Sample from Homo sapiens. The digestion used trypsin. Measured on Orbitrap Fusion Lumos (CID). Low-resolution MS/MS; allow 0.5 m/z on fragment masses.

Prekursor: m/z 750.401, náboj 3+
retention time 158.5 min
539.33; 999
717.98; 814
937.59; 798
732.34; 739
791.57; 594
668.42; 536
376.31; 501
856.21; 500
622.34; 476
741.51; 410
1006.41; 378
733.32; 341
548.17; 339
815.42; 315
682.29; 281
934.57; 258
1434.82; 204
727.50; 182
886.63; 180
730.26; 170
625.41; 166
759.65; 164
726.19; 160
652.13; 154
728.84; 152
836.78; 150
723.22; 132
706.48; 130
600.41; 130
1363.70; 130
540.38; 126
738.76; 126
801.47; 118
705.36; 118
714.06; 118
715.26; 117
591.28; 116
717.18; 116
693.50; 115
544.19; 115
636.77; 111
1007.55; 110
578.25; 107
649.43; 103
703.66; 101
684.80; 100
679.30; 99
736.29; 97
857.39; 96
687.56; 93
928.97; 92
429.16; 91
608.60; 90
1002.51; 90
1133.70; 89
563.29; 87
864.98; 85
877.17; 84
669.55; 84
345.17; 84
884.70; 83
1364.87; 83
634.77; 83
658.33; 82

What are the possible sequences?
- YAFPVSNNLPLFAFEYK(tmt) (confident)

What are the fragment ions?
539.33	y2
717.98	b13^2
937.59	b16^2
791.57	b14^2
668.42	y3
376.31	y1
856.21	b15^2
622.34	y8^2
1006.41	b9
815.42	y4
682.29	b12^2
934.57	y14^2
1434.82	b13
886.63	y5
836.78	y12^2
1363.70	b12
540.38	y2 iso1
1007.55	b9 iso1
578.25	b5
679.30	y9^2
736.29	y10^2
877.17	y13-H2O^2
669.55	y3 iso1
1364.87	b12 iso1